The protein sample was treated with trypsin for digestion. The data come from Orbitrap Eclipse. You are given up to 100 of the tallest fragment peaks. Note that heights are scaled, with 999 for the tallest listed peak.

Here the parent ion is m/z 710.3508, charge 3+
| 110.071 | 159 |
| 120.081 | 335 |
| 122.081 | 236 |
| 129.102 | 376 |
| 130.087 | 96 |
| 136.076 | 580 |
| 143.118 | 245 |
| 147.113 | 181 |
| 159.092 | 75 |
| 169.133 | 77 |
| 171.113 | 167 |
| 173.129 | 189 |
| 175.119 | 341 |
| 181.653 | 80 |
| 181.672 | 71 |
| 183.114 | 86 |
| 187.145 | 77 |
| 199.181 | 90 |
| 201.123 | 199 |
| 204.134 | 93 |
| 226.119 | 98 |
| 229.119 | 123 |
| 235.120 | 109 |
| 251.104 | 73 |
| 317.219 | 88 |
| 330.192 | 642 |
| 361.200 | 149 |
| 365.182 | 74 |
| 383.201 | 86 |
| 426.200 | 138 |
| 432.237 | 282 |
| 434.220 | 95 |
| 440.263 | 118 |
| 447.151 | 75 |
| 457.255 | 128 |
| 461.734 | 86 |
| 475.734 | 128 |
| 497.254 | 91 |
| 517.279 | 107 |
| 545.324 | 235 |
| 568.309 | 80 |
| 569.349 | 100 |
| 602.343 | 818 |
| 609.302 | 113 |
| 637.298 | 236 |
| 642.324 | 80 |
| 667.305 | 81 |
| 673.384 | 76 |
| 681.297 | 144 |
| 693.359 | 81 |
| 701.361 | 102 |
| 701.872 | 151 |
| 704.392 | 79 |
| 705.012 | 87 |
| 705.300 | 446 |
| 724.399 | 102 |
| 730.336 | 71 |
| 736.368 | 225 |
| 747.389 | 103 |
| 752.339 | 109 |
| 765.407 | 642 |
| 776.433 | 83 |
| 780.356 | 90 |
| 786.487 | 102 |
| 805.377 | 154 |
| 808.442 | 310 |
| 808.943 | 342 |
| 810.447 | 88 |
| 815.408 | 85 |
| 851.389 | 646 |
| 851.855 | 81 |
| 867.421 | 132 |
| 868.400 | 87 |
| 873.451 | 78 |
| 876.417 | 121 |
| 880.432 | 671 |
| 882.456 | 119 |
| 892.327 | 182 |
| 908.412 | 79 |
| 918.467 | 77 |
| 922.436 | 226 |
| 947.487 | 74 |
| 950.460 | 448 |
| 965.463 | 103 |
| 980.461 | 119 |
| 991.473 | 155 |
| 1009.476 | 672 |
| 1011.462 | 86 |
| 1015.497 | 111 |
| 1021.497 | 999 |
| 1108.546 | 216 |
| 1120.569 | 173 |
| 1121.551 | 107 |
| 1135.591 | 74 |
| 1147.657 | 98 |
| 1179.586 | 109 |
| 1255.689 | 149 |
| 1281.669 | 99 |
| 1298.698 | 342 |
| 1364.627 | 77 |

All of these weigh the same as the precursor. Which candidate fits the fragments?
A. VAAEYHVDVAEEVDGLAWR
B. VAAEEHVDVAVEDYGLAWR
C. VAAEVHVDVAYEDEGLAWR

VAAEEHVDVAVEDYGLAWR, candidate B.

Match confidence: 0.99
Annotation: {"H immonium": 110.071, "Y immonium": 136.076, "a2": 143.118, "W immonium": 159.092, "b2": 171.113, "y1": 175.119, "VE-CO internal": 201.123, "VE internal": 229.119, "y2": 361.200, "b8(2+)": 426.200, "y3": 432.237, "b9(2+)": 475.734, "y4": 545.324, "y5": 602.343, "a6": 609.302, "b6": 637.298, "b7": 736.368, "y6": 765.407, "y14(2+)": 815.408, "b8": 851.389, "y7": 880.432, "b9": 950.460, "y8-H2O": 991.473, "y8": 1009.476, "y18(2+)": 1015.497, "b10": 1021.497, "y9": 1108.546, "b11": 1120.569, "y10": 1179.586, "b13": 1364.627}